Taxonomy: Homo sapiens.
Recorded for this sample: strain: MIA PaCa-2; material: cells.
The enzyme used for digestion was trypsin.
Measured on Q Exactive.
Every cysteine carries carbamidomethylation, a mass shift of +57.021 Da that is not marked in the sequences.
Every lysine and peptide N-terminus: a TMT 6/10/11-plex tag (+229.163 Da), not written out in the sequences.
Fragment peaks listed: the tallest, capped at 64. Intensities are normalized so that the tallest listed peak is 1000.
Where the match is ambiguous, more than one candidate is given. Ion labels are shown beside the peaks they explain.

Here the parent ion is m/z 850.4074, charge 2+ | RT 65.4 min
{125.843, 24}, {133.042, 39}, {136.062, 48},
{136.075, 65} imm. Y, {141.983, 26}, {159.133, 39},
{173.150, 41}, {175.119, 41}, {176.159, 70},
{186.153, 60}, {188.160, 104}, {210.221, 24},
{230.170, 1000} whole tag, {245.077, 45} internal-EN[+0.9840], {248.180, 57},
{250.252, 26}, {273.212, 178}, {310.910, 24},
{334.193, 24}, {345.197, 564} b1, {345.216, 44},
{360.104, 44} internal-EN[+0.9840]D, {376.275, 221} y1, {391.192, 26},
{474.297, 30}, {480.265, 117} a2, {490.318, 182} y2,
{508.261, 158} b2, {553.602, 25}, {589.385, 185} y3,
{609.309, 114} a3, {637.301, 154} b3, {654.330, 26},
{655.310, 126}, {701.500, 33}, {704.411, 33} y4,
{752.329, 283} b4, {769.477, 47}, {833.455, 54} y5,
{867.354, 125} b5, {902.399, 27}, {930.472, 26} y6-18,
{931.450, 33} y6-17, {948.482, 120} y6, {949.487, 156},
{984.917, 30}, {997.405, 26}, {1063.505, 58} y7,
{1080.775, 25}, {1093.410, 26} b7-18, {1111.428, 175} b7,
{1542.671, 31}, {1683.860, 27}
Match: DYEN[+0.9840]DEDVNK
P(correct): 0.99
Precursor error: +0.7 ppm | Matched intensity: 72% | Cleavages seen: 9 of 9 | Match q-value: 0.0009 | Residues whose order the peaks leave open: none